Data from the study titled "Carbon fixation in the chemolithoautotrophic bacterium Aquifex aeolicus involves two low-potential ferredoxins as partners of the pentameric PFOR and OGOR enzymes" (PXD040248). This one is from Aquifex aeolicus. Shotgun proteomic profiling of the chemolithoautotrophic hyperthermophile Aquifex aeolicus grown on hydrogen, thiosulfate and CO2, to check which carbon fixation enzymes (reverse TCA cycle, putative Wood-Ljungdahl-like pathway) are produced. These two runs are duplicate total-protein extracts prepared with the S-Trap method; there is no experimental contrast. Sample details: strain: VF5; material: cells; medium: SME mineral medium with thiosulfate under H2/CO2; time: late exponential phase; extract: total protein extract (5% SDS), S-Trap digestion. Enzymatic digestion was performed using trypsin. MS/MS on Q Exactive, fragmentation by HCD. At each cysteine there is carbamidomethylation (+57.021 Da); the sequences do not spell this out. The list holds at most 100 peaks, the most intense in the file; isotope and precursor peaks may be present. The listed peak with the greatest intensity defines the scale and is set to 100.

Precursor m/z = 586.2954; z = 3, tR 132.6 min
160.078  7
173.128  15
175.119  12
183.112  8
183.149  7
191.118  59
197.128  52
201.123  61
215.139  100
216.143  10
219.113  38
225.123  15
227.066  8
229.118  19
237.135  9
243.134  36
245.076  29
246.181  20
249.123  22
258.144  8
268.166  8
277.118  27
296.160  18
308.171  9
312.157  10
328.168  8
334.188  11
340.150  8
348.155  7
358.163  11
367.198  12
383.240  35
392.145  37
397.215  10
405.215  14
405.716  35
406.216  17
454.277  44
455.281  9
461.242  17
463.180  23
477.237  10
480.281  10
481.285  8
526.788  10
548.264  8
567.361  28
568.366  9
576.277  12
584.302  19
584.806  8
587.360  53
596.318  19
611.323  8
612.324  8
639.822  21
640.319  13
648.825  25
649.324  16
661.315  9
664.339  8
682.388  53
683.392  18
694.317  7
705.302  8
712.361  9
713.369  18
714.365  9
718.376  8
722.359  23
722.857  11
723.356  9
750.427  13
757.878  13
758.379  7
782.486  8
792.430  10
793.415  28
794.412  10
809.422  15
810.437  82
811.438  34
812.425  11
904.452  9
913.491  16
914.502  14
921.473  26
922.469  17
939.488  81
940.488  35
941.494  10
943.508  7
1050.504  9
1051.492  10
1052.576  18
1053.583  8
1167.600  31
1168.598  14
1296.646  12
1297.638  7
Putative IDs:
- ELAFEDIEQDIAHVK (99%)
Cleavages seen: 11 of 14
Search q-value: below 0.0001
Protein match: Argininosuccinate lyase (argH, O67383)
Position in protein: 29-43
Order taken from the database: E1-L2, E8-Q9, V14-K15
Marked peaks: 215.139 a2, 939.488 y8, 201.123 int DI-CO, 191.118 int AF-CO, 682.388 y6, 454.277 y4, 219.113 int AF, 392.145 int FED, 243.134 b2, 940.488 y8 iso1, 383.240 y3, 1167.600 y10, 245.076 int ED, 793.415 y7-NH3, 567.361 y5, 277.118 int FE, 921.473 y8-H2O, 648.825 y11^2, 722.359 y12^2, 463.180 int AFED, 249.123 int FE-CO, 639.822 y11-H2O^2, 246.181 y2, 584.302 y10^2, 229.118 int DI, 1052.576 y9, 296.160 b3-H2O, 683.392 y6 iso1, 461.242 b4, 922.469 y8-H2O iso1, 649.324 y11^2 iso1, 225.123 b2-H2O, 1168.598 y10 iso1, 640.319 y11-H2O^2 iso1, 757.878 y13^2, 1296.646 y11, 358.163 int EDI, 722.857 y12^2 iso1, 792.430 y7-H2O, 526.788 y9^2, 794.412 y7-NH3 iso1, 941.494 y8 iso2, 397.215 y7-NH3^2, 216.143 a2 iso1, 455.281 y4 iso1, 237.135 int HV, 308.171 int AHV, 723.356 y12^2 iso2, 568.366 y5 iso1, 340.150 int EDI-H2O, 584.806 y10^2 iso1, 227.066 int ED-H2O, 1053.583 y9 iso1, 705.302 b6, 758.379 y13^2 iso1, 348.155 int AFE